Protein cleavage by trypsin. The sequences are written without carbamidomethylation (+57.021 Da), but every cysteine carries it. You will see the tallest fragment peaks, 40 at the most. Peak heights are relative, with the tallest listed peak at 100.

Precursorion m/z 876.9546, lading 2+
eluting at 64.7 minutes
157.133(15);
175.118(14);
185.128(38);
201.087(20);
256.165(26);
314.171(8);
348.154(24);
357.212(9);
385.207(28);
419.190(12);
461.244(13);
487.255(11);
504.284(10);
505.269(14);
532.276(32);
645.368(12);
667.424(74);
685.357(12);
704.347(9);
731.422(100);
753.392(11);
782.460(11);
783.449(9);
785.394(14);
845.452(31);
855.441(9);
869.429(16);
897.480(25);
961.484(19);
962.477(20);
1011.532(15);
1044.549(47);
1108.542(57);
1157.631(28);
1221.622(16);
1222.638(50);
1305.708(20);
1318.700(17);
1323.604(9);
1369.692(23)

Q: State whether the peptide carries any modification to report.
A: Yes, oxidation on M13.

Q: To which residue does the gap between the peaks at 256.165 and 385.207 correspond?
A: It works out to 129.042, which fits glutamate (E) (residue mass 129.043).

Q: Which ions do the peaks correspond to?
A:
y1+ +R: 175.118
y6+: 731.422
y8+ +DD: 961.484
y9+ +F: 1108.542
y10+ +L: 1221.622
b2+ +AL: 185.128
b3+ +A: 256.165
b4+ +E: 385.207
b5+ +F: 532.276
y6-CH4SO+: 667.424
y8-CH4SO+: 897.480
y9-CH4SO+: 1044.549
y10-CH4SO+: 1157.631
a2+: 157.133
a4+: 357.212
a5+: 504.284
int LAE: 314.171
int AEF: 348.154

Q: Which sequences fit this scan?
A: ALAEFLFDDPKAM[+15.9949]IR
Reliability: firm

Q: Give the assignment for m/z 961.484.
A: At m/z 961.484: y8+, corresponding to the last 8 residues (DDPKAMIR), charge 1+.

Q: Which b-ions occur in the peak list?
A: b2, b3, b4 and b5.

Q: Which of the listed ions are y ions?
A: y1, y6, y8, y9 and y10.